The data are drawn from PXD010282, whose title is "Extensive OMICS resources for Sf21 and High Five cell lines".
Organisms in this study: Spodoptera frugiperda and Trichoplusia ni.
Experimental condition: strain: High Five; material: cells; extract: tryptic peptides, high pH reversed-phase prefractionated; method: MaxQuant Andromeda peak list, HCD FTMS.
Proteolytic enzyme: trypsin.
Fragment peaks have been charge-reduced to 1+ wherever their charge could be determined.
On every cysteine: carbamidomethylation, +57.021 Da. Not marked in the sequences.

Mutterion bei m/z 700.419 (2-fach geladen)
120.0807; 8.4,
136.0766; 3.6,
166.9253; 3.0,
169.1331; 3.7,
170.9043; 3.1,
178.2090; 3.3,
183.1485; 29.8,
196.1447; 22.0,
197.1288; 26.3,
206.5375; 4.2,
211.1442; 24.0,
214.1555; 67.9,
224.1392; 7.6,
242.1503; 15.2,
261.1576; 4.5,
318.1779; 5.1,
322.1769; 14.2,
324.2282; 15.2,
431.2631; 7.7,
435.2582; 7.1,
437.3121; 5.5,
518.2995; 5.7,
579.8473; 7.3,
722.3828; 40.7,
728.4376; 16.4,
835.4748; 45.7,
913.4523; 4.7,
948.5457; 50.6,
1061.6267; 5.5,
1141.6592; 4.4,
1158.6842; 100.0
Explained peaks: 261.1576 is y2 +NK, 318.1779 is y3 +G, 431.2631 is y4 +I, 722.3828 is y6 +YQ, 835.4748 is y7 +L, 948.5457 is y8 +L, 1061.6267 is y9 +L, 1158.6842 is y10 +P, 579.8473 is y10^2+, 242.1503 is b2 +QL, 1141.6592 is y10-NH3, 224.1392 is b2-H2O, 322.1769 is b3-NH3, 435.2582 is b4-NH3, 214.1555 is a2, 183.1485 is internal LP-CO, 211.1442 is internal LP, 324.2282 is internal LPL, 437.3121 is internal LPLL, 518.2995 is internal LLYQ, 728.4376 is internal PLLLYQ, 136.0766 is imm Y
Rank 1: QLPLLLYQIGNK
Estimated probability: 0.99
PTMs: none
Matched intensity: 86%
Bonds covered: 8 of 11
Precursor neutral mass: 1398.823 Da
Residues the ladder does not order: Q1-L2, Y7-Q8, N11-K12